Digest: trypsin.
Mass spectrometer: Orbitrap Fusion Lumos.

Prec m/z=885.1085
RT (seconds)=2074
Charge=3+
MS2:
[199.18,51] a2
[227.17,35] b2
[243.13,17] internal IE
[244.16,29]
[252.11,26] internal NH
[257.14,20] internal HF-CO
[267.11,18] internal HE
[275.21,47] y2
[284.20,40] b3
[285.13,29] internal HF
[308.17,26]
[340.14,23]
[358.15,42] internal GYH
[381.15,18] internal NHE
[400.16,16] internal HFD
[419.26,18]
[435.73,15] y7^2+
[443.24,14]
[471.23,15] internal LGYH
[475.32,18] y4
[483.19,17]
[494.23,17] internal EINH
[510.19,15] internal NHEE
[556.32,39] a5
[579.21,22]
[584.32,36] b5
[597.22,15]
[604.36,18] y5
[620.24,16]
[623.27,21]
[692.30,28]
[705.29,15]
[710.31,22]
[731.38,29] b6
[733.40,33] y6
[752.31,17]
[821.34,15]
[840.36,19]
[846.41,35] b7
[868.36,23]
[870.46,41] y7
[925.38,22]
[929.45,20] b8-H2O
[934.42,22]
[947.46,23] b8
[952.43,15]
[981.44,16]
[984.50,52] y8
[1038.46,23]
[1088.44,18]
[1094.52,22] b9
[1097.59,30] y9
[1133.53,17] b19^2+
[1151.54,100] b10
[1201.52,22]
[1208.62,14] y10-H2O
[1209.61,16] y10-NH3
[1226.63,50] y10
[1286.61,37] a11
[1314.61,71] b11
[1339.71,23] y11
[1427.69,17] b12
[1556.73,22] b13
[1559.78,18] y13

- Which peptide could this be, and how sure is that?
  ILGYHFDTFGYIEINHEESIKK
Confidence in the match: 0.99
Also possible: nothing close

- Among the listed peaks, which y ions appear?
  y2, y4, y5, y6, y7, y8, y9, y10, y11 and y13.

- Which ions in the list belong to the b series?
  b2, b3, b5, b6, b7, b8, b9, b10, b11, b12, b13 and b19.